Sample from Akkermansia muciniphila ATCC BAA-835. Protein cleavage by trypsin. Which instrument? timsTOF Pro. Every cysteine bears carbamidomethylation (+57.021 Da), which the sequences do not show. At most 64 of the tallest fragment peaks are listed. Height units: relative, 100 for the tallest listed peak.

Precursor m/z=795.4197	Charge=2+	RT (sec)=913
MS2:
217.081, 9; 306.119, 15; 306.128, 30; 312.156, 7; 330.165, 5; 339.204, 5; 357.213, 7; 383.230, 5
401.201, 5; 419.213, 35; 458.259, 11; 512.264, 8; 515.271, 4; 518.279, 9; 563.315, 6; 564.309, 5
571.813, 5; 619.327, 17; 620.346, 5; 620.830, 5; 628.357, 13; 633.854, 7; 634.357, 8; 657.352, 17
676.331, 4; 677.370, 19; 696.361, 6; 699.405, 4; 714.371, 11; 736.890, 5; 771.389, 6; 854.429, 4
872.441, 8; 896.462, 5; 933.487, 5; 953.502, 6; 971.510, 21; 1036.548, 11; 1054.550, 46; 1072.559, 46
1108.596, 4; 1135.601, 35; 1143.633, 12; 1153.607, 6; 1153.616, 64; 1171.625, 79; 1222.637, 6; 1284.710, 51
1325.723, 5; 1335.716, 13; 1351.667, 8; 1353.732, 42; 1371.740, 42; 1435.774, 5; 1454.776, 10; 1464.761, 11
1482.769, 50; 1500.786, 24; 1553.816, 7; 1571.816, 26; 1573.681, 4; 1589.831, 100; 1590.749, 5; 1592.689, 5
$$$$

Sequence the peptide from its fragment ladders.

Precursor m/z 795.4197 at 2+ works out to 1588.825 Da neutral mass.

Here is the y series, read from the C-terminus and starting from water plus a proton (19.018):
y(n) 306.128: +287.110 = a gap that may be T + W (this step gives no order)
y(n) 419.213: +113.085 = L/I
y(n) 518.279: +99.066 = V
y(n) 619.327: +101.048 = T
y(n) 933.487: +314.160 = a gap that may be K + W (this step gives no order)
From the last y ion to the intact peptide (MH+): 656.35 = a gap of unknown composition

b series (read from the N-terminus; start 1.007, a proton):
b(n) 357.213: +356.206 = a gap of unknown composition
b(n) 458.259: +101.046 = T
b(n) 657.352: +199.093 = a gap that may be A + Q (this step gives no order)
b(n) 714.371: +57.019 = G
b(n) 771.389: +57.018 = G
b(n) 872.441: +101.052 = T
b(n) 971.510: +99.069 = V
b(n) 1072.559: +101.049 = T
b(n) 1171.625: +99.066 = V
b(n) 1284.710: +113.085 = L/I
b(n) 1371.740: +87.030 = S
b(n) 1500.786: +129.046 = E
Interval from the last b ion to the full peptide (MH+ less H2O): 71.04 = A

The steps fix (356.206 Da)T(199.093 Da)GGTVTVLSEA, where a mass stands for residues that they leave open. L = Leu or Ile.

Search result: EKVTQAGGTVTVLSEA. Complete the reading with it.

356.206 Da is EKV, whose residues add up to 356.206.
199.093 Da is QA, whose residues add up to 199.096.
Peptide mass: 1588.831 Da (calculated).

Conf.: 0.99
Matched peaks:
217.081: SE internal
306.128: y3
312.156: LSE-18 internal
330.165: LSE internal
339.204: b3-18
357.213: b3
401.201: y4-18
419.213: y4
458.259: b4
518.279: y5
619.327: y6
633.854: b13-18^2
634.357: b13-18^2 iso1
657.352: b6
677.370: b14-18^2
696.361: b7-18
714.371: b7
771.389: b8
854.429: b9-18
872.441: b9
933.487: y10
953.502: b10-18
971.510: b10
1054.550: b11-18
1072.559: b11
1143.633: a12
1153.616: b12-18
1171.625: b12
1284.710: b13
1353.732: b14-18
1371.740: b14
1482.769: b15-18
1500.786: b15
1589.831: precursor